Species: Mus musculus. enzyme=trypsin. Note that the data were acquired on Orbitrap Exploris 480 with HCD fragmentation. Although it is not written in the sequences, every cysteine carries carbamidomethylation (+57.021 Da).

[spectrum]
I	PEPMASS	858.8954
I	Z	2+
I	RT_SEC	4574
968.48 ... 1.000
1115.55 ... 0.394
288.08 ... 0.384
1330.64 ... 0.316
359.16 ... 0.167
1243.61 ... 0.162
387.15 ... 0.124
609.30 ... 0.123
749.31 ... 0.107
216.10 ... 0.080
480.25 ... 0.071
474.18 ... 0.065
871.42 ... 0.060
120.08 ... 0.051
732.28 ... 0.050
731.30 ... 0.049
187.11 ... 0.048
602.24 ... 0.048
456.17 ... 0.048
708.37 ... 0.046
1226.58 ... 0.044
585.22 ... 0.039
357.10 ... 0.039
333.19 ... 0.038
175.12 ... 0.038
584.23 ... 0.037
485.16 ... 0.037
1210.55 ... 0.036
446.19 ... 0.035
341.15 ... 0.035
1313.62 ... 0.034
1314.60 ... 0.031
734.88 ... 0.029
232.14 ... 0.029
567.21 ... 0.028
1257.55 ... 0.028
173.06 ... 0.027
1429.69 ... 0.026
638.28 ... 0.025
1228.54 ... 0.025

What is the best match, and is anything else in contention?
N[Deamidated]GDVSQFPYVEFTGR
Posterior probability: 98%

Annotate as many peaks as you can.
[(175.12, "y1 +R"), (232.14, "y2 +G"), (333.19, "y3 +T"), (480.25, "y4 +F"), (609.30, "y5 +E"), (708.37, "y6 +V"), (871.42, "y7 +Y"), (968.48, "y8 +P"), (1115.55, "y9 +F"), (1243.61, "y10 +Q"), (1330.64, "y11 +S"), (173.06, "b2 +N[Deamidated]G"), (288.08, "b3 +D"), (387.15, "b4 +V"), (474.18, "b5 +S"), (602.24, "b6 +Q"), (749.31, "b7 +F"), (1226.58, "y10-NH3"), (1313.62, "y11-NH3"), (456.17, "b5-H2O"), (584.23, "b6-H2O"), (731.30, "b7-H2O"), (732.28, "b7-NH3"), (359.16, "a4"), (446.19, "a5"), (187.11, "int(VS)"), (216.10, "int(SQ)"), (120.08, "immonium F")]